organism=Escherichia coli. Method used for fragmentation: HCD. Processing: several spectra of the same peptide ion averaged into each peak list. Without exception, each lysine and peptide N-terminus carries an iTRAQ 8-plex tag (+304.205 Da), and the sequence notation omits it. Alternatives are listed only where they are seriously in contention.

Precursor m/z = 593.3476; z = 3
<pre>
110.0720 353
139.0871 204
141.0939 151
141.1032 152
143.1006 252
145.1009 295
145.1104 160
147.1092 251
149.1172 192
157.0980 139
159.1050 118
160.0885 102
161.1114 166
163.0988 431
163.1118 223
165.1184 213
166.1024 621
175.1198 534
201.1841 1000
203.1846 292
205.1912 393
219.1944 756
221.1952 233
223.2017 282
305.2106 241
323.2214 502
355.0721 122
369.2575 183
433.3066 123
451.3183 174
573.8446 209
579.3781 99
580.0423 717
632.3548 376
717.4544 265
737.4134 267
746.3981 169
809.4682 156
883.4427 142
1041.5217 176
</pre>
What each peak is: 175.1198 [y1 +R], 632.3548 [y5], 746.3981 [y6 +N], 883.4427 [y7 +H], 1041.5217 [y9 +GT], 369.2575 [b1++ +K], 573.8446 [b5++], 110.0720 [H immonium], 305.2106 [tag ion]
Interpretation: KGTHNPNFVR (99%)
PTMs: only the fixed ones; Formula: C65[13C]14H128N24[15N]2O20; Theoretical neutral mass: 1777.0209 Da; Intensity explained: 21%; Protein: N-acetylglucosamine-6-phosphate deacetylase (nagA, P0AF18); Stretches of unproven order: G2-T3, P6-V9